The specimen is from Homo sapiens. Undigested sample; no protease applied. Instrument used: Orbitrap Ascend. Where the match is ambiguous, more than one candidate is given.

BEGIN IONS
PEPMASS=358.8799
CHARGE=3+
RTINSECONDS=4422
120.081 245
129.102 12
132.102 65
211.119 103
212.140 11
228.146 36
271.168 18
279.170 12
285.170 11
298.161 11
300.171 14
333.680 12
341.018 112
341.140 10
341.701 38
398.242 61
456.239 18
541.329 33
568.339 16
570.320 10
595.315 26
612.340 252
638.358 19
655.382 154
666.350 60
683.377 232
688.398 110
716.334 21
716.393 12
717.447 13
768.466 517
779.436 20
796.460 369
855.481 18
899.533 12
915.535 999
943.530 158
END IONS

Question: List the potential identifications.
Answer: ARPMRAIFL
ID confidence: 99%

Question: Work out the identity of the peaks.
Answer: y1 (132.102); y2 (279.170); b2 (228.146); b4 (456.239); b5 (612.340); b6 (683.377); b7 (796.460); b8 (943.530); b2-NH3 (211.119); b5-NH3 (595.315); b5-NH3(2+) (298.161); b6-NH3 (666.350); b6-NH3(2+) (333.680); b7-NH3 (779.436); a6 (655.382); a7 (768.466); a8 (915.535); internal-PMRAIF (716.393); immonium F (120.081)